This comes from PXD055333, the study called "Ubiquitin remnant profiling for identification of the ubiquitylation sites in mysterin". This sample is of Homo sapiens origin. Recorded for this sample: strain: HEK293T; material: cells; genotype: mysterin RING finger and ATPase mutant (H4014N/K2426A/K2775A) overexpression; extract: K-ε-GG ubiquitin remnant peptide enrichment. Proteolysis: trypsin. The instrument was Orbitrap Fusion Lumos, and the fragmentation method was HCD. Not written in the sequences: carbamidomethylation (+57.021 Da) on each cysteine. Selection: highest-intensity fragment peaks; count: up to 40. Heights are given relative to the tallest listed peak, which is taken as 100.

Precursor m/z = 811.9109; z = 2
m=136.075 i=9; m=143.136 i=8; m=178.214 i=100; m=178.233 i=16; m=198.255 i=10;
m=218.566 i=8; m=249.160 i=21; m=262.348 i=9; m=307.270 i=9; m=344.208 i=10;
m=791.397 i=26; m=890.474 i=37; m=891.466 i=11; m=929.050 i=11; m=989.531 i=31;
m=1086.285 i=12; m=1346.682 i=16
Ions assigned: {"y6": 791.397, "y7": 890.474, "y8": 989.531, "y11": 1346.682, "a2": 249.160, "immonium Y": 136.075}
First choice: YIDNQVVSTK(gg)GER
Confidence: 90%
Mods: a diglycine remnant of ubiquitin on K10; Calculated mass: 1621.8060 Da; Mass error: +0.8 ppm; Share of listed intensity explained: 41%; Source protein: CUE domain-containing protein 2 (CUEDC2, Q9H467); Protein's organism: Homo sapiens